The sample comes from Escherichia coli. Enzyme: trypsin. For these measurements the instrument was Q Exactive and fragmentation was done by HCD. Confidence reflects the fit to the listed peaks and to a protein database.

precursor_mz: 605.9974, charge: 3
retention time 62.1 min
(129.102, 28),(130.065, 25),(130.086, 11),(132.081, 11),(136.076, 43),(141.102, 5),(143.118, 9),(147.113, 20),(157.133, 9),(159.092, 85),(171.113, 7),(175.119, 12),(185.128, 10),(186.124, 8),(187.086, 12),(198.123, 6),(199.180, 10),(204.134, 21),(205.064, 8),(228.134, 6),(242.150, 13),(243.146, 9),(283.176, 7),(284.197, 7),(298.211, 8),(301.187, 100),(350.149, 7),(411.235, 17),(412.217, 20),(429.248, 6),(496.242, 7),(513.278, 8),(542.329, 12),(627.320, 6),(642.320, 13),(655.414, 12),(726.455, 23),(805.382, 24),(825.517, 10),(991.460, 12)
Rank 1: (cam)-GKGNVEYWVALIQPGK
Assignment confidence: possible, 60%
Not ruled out: GK(cam)GNVEYWVALIQPGK - unlikely, 10%; other - unlikely, 30%
Precursor neutral mass: 1814.970 Da
Annotation (best match):
* 129.102 = y1-H2O
* 130.086 = y1-NH3
* 136.076 = imm. Y
* 143.118 = VA-CO internal
* 147.113 = y1
* 157.133 = AL-CO internal
* 159.092 = imm. W
* 171.113 = VA internal
* 185.128 = AL internal
* 186.124 = y2-H2O
* 204.134 = y2
* 242.150 = IQ internal
* 243.146 = b2
* 283.176 = y3-H2O
* 284.197 = VAL internal
* 298.211 = ALI internal
* 301.187 = y3
* 350.149 = YW internal
* 411.235 = y4-H2O
* 412.217 = y4-NH3
* 429.248 = y4
* 513.278 = b5
* 542.329 = y5
* 642.320 = b6
* 655.414 = y6
* 726.455 = y7
* 805.382 = b7
* 825.517 = y8
* 991.460 = b8